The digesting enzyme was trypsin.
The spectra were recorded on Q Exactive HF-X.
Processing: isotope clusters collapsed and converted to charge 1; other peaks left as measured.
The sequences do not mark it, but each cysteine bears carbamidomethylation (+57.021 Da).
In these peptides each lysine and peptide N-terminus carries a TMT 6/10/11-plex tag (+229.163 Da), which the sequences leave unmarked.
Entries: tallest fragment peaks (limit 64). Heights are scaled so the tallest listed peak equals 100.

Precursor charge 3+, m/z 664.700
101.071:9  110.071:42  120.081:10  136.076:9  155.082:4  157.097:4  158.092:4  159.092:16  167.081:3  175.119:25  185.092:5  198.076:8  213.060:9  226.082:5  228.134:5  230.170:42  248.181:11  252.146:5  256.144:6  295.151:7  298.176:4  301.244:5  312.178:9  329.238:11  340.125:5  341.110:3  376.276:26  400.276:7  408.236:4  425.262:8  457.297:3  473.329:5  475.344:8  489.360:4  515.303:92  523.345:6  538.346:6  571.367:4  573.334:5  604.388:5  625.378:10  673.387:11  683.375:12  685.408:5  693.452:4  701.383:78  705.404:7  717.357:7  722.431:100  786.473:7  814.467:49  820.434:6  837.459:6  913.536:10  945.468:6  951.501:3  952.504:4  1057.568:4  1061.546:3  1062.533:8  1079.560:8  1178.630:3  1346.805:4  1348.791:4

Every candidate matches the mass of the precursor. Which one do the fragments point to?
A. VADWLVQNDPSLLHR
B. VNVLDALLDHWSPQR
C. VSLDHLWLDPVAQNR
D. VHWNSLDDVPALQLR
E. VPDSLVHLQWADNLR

Answer A: VADWLVQNDPSLLHR. Matched ions (b and y): 16 for A, 2 for B, 2 for C, 2 for D and 2 for E.

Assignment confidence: 0.99
Marked peaks: 101.071 (imm(Q)); 110.071 (imm(H)); 157.097 (int. PS-28); 158.092 (y_1-17); 159.092 (imm(W)); 167.081 (int. PS-18); 175.119 (y_1); 185.092 (int. PS); 228.134 (int. VQ); 230.170 (intact tag); 295.151 (y_2-17); 298.176 (int. PSL); 301.244 (a_1); 312.178 (y_2); 329.238 (b_1); 400.276 (b_2); 408.236 (y_3-17); 425.262 (y_3); 515.303 (b_3); 538.346 (y_4); 625.378 (y_5); 673.387 (a_4); 683.375 (b_4-18); 701.383 (b_4); 705.404 (y_6-17); 722.431 (y_6); 786.473 (a_5); 814.467 (b_5); 820.434 (y_7-17); 837.459 (y_7); 913.536 (b_6); 951.501 (y_8); 952.504 (y_8 M+1); 1061.546 (y_9-18); 1062.533 (y_9-17); 1079.560 (y_9); 1178.630 (y_10)